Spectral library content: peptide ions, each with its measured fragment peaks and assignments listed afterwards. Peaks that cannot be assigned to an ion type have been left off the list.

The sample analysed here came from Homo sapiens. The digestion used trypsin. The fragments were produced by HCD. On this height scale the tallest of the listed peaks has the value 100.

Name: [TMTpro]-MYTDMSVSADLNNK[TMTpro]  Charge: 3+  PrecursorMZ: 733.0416
136.0754;9.4 imm. Y
159.0761;9.3 int. SA
159.1125;8.4 int. SV-CO
187.1075;6.5 int. SV
274.1031;16.5 int. SAD
305.2150;16.7 whole tag
436.2556;22.6 b1+
451.3205;30.2 y1+
548.3348;4.1 y2-NH3+
565.3630;26.0 y2+
599.3180;22.7 b2+
662.3786;11.6 y3-NH3+
679.4053;34.1 y3+
700.3658;20.5 b3+
792.4890;8.0 y4+
815.3920;100.0 b4+
890.4894;4.6 y5-NH3+
907.5159;8.9 y5+
946.4326;29.1 b5+
1005.4677;4.9 a6+
1015.4537;49.8 b6-H2O+
1033.4642;31.2 b6+
1065.5850;6.2 y7+
1114.5216;4.4 b7-H2O+
1132.5289;4.3 b7+
1405.6294;4.3 b10+
Confidence in the match: 99%

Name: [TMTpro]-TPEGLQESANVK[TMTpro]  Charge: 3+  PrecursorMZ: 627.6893
258.1084;15.2 int. QE
305.2158;28.5 whole tag
406.2635;40.0 b1+
451.3210;100.0 y1+
550.3887;19.0 y2+
632.3582;16.4 b3+
664.4316;22.2 y3+
689.3794;76.9 b4+
735.4683;7.9 y4+
774.4667;9.4 a5+
802.4633;40.6 b5+
822.4994;9.5 y5+
930.5225;7.6 b6+
Confidence in the match: 99%

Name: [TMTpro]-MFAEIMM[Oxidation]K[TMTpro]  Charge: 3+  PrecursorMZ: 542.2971
120.0806;13.9 imm. F
201.0867;3.3 int. AE
267.6825;13.3 y2-CH4SO++
279.0831;1.6 int. MM[Oxidation]
299.6818;5.0 y2++
305.2149;10.2 whole tag
333.2030;7.0 y3-CH4SO++
365.2024;4.6 y3++
408.2607;4.9 a1+
436.2558;24.4 b1+
451.3206;36.9 y1+
534.3575;31.5 y2-CH4SO+
555.3286;4.4 a2+
583.3236;37.1 b2+
598.3557;22.3 y2+
626.3663;5.2 a3+
654.3604;44.8 b3+
665.3976;22.2 y3-CH4SO+
729.3956;10.7 y3+
755.4080;15.5 a4+
778.4829;2.0 y4-CH4SO+
783.4023;100.0 b4+
868.4924;3.7 a5+
896.4868;14.0 b5+
Confidence in the match: 99%

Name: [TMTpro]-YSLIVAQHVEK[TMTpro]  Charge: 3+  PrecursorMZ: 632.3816
110.0710;100.0 imm. H
171.1125;3.0 int. VA
209.1393;11.6 int. HV-CO
237.1341;9.7 int. HV
305.2153;8.7 whole tag
337.1611;4.8 int. AQH
408.7489;12.3 y4++
440.2837;3.7 a1+
451.3205;26.0 y1+
463.7726;3.2 y5-H2O++
468.2784;12.1 b1+
537.3011;3.9 b2-H2O+
555.3101;21.5 b2+
562.3525;8.4 y2-H2O+
580.3625;63.8 y2+
608.8539;6.6 b8++
640.3992;7.9 a3+
650.3831;7.2 b3-H2O+
668.3936;74.4 b3+
679.4308;45.0 y3+
753.4833;6.9 a4+
781.4772;84.7 b4+
816.4891;22.1 y4+
880.5457;36.2 b5+
927.5221;5.8 y5-NH3+
944.5492;3.3 y5+
951.5832;27.2 b6+
1015.5833;8.4 y6+
1079.6414;19.9 b7+
1114.6510;4.6 y7+
Confidence in the match: 99%